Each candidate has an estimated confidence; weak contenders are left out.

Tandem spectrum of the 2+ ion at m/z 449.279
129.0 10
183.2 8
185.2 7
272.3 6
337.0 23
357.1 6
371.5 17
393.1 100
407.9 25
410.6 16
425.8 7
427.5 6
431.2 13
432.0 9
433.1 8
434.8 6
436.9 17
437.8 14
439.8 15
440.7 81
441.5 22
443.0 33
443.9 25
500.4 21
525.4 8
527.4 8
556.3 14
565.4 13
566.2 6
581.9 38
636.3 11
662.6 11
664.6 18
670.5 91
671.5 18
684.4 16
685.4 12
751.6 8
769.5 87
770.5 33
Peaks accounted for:
y2 272.3
y3 371.5
parent-H2O++ 440.7
y4 500.4
b5 527.4
y6 670.5
y6 isotope 671.5
y7-H2O 751.6
y7 769.5
y7 isotope 770.5
Possible sequences:
#1 KVGIEVPR (confidence 0.99)
PTMs: none
Intensity explained: 42%
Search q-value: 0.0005
Neutral mass: 896.543 Da
Order not shown by the fragments: G3-I4, P7-R8

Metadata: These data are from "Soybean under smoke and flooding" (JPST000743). Sample conditions: organism: Glycine max. Proteolysis: trypsin. For these measurements the instrument was LTQ Orbitrap. Fragment masses are of low resolution, good to about 0.5 m/z.